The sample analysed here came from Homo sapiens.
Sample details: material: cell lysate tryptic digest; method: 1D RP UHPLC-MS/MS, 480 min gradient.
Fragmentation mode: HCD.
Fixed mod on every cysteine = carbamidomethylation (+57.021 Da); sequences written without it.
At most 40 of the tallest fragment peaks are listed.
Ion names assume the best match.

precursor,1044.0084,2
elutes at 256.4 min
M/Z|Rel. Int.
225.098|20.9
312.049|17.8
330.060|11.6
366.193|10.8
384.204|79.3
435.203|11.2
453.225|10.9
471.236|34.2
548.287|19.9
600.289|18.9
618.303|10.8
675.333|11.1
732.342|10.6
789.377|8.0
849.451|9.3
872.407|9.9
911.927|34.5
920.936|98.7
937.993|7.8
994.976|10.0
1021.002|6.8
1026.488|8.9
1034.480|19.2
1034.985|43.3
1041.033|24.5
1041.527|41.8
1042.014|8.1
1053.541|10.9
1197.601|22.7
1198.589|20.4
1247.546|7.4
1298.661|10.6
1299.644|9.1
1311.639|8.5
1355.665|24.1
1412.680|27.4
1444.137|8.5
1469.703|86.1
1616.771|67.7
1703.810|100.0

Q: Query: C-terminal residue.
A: Arginine, R.

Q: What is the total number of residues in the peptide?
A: The peptide is 20 residues long.

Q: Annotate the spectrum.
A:
| m/z | ion |
|---|---|
| 435.203 | y3 |
| 548.287 | y4 |
| 849.451 | y7 |
| 1053.541 | y9 |
| 1197.601 | y11 |
| 1298.661 | y12 |
| 1355.665 | y13 |
| 1412.680 | y14 |
| 1469.703 | y15 |
| 1616.771 | y16 |
| 1703.810 | y17 |
| 920.936 | y18^2 |
| 384.204 | b3 |
| 471.236 | b4 |
| 618.303 | b5 |
| 675.333 | b6 |
| 732.342 | b7 |
| 789.377 | b8 |
| 1034.480 | b11 |
| 911.927 | y18-18^2 |
| 366.193 | b3-18 |
| 453.225 | b4-18 |
| 600.289 | b5-18 |
| 872.407 | b9-18 |
| 225.098 | int(HS) |

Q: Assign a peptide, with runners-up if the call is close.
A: {"VFHSFGGGTGSGFTSLLMER": "99%"}

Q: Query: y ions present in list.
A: y3, y4, y7, y9, y11, y12, y13, y14, y15, y16, y17 and y18.

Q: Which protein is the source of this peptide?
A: Tubulin alpha-1A chain (TUBA1A, Q71U36), residues 137 to 156 (other genes whose proteins hold it: 3).